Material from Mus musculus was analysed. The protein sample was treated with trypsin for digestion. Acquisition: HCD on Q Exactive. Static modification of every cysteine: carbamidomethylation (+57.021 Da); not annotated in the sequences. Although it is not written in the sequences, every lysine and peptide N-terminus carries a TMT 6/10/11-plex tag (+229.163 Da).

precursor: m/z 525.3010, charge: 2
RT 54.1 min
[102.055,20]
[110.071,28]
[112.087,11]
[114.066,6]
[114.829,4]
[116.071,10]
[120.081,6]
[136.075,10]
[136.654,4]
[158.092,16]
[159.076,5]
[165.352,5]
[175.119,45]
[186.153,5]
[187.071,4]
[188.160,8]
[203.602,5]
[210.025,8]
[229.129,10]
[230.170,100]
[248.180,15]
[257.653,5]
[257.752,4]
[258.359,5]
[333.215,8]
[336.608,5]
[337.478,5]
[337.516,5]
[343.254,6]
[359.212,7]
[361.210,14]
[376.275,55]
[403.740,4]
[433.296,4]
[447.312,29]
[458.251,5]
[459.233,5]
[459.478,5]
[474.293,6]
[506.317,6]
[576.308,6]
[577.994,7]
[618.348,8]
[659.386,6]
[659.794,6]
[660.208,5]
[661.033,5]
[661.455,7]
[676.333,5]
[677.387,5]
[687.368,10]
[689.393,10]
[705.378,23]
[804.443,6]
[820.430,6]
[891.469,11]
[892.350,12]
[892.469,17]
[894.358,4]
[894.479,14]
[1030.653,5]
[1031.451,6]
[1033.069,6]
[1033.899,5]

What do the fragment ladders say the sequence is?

At charge 2+, a precursor m/z of 525.3010 gives a neutral mass of 1048.587 Da.

Stepping through the y ions from the C-terminus, beginning from water plus a proton (19.018):
y1 175.119: +156.101 = R
y? 576.308: +401.189 = a stretch of undetermined residues
y? 689.393: +113.085 = L/I
Step from the last y ion to MH+: 360.20 = M with the terminal +229.16

b ions read from the N-terminal end; the starting point is a proton (1.007):
b1 361.210: +360.203 = M with the terminal +229.16
b2 474.293: +113.083 = L/I
b4 618.348: +144.055 = a gap that may be G + S (this step gives no order)
b5 705.378: +87.030 = S
b6 804.443: +99.065 = V
Subtracting water and the last b ion from MH+: 227.14 = a gap that may be A + R, or L/I + N, or Q + V (this step gives no order)

Given the precursor mass, the b ion at 804.443 and the y ion at 175.119 break bonds that are 71.04 apart: A

The steps fix ML[gap 144.055]SVAR, where a mass stands for residues that they leave open. L = Leu or Ile.

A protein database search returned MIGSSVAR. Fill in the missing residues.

Gap 144.055 -> GS (144.053)
The whole peptide comes to 1048.590 Da, against 1048.587 measured.

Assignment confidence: 99%
Peak labels:
ion	m/z
imm R-NH3	112.087
y1-NH3	158.092
y1	175.119
y2-NH3	229.129
whole tag	230.170
a1	333.215
b1	361.210
b2	474.293
y6	576.308
b4	618.348
a5	677.387
b5-H2O	687.368
y7	689.393
b5	705.378
b6	804.443